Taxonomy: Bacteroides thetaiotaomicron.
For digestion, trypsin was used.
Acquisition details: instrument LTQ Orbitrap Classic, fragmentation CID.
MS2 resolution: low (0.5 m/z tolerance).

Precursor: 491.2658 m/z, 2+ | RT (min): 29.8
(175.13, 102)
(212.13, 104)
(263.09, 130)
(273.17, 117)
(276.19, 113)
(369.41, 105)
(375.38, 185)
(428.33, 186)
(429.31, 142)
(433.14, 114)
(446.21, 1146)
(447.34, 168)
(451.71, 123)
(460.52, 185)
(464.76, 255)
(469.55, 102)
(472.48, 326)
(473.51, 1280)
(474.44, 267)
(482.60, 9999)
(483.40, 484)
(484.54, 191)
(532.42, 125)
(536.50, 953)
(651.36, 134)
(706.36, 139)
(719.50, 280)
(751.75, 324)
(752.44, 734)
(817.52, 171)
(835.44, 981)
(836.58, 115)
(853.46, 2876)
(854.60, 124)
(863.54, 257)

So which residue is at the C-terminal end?
Lysine, symbol K.

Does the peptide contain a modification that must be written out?
None.

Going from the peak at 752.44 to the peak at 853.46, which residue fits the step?
Taking the difference yields 101.02, in agreement with threonine (T), residue mass 101.05.

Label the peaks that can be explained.
482.60: p-H2O++, 853.46: y7, 446.21: b4, 835.44: b7, 536.50: y4, 752.44: y6, 447.34: b4 M+1, 854.60: y7 M+1, 836.58: b7 M+1, 276.19: y2

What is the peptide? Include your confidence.
KTTDFLEK (0.99)